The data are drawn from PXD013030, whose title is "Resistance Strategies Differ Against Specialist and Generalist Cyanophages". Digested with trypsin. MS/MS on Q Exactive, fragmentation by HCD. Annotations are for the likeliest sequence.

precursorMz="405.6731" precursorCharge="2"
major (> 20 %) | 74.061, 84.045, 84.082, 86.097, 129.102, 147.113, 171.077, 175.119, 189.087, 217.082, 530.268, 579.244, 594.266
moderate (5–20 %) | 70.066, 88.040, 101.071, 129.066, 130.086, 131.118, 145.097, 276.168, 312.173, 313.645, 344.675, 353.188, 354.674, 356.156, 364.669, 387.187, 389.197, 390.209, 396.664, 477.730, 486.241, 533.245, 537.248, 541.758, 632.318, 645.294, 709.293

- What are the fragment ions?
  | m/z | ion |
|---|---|
| 175.12 | y1 |
| 276.17 | y2 |
| 390.21 | y3 |
| 537.25 | y4 |
| 594.27 | y5 |
| 709.29 | y6 |
| 217.08 | b2 |
| 530.27 | y5-CH4SO |
| 645.29 | y6-CH4SO |
| 74.06 | a1 |
| 189.09 | a2 |
| 396.66 | prec-H2O++ |
| 88.04 | imm. D |

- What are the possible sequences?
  {"TDGM(+15.99)NTR": "99%"}

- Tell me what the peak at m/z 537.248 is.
  What appears at m/z 537.248 is y4, namely the last 4 residues (MNTR), charge 1+.

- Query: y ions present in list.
  y1, y2, y3, y4, y5 and y6.

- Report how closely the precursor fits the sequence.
  Calculated m/z: 405.6742; error: -2.6 ppm.